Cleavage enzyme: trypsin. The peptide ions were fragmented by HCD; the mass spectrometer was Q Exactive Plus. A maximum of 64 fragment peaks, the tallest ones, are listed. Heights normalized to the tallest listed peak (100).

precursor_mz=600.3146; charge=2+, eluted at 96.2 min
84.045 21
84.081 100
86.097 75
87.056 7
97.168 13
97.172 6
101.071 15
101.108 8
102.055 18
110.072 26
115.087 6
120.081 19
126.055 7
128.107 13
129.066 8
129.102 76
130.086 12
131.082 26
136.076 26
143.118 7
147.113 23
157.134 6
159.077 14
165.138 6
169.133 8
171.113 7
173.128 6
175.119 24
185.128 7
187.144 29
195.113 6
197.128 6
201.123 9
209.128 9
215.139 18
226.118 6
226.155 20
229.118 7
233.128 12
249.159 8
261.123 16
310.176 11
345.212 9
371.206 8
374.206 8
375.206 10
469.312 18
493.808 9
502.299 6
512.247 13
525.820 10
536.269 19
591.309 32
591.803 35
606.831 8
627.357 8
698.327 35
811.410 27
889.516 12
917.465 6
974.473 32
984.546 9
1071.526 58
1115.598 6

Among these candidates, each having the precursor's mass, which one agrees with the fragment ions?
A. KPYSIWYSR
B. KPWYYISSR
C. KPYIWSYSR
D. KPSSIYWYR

C. Matches (b and y ions) = 6 for A, 5 for B, 9 for C and 5 for D.

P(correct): 0.99
Fragment assignments: [(84.081, "imm K-17"), (86.097, "imm L/I"), (101.108, "a1"), (136.076, "imm Y"), (175.119, "y1"), (209.128, "b2-17"), (226.155, "b2"), (371.206, "b3-18"), (374.206, "int. PYI"), (502.299, "b4"), (512.247, "y4"), (536.269, "y8^2+"), (591.309, "p-18^2+"), (591.803, "p-17^2+"), (698.327, "y5"), (811.410, "y6"), (974.473, "y7"), (1071.526, "y8")]